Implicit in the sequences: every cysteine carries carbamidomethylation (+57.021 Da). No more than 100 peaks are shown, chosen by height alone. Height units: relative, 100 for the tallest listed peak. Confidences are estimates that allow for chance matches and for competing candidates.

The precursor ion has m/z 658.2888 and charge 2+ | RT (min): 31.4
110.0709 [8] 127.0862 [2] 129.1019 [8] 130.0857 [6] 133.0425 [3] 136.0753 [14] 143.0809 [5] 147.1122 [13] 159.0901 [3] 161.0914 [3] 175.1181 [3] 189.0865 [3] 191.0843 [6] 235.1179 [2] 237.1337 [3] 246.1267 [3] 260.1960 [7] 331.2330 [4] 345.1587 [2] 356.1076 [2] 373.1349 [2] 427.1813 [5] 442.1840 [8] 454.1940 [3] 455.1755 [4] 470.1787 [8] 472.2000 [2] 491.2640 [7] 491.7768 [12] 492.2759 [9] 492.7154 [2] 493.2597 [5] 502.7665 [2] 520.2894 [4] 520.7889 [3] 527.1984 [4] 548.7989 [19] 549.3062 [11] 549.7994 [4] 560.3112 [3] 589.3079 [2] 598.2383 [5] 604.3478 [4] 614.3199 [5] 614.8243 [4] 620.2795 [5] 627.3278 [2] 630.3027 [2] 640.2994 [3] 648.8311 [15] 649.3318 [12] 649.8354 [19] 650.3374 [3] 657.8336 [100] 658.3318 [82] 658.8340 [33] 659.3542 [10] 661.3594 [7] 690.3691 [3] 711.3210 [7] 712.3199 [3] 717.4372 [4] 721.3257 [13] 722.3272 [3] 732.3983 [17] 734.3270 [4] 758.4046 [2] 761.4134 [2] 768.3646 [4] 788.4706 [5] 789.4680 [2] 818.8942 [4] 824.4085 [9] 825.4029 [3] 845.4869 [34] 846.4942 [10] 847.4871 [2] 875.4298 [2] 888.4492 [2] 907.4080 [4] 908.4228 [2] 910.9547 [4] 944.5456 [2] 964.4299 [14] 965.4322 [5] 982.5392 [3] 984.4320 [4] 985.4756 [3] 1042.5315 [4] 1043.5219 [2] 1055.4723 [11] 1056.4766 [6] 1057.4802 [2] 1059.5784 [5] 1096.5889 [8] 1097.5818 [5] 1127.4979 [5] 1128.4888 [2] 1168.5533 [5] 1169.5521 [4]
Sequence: STYGWTANMER
Chance of being right: 90%
Close rivals: -
Mods: none
Molecular formula: C56H82N16O19S
Error: -2.5 ppm
Explained intensity: 10%
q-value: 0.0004
Order taken from the database: S1-T2, A7-E10
Peaks accounted for:
y1: 175.1181
y5: 620.2795
y6: 721.3257
y7: 907.4080
y8: 964.4299
y9: 1127.4979
b2: 189.0865
a2: 161.0914
Imm-Y: 136.0753
Imm-W: 159.0901
y6 13C: 722.3272
y8 13C: 965.4322
Looks chimeric with: QEDVIATANLSR (2+), giving b3 373.1349, b4 472.2000, y5 560.3112, y6 661.3594, y7 732.3983, y8 845.4869, y9 944.5456, y10 1059.5784

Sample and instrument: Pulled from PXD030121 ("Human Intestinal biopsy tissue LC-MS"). Species sampled: Homo sapiens. Sample details: material: colon biopsy tissue; clinical group: severe ulcerative colitis; treatment: none (no infliximab history). Proteins were proteolysed with trypsin. Peptides were fragmented with HCD and the spectra were recorded on Orbitrap Exploris 480.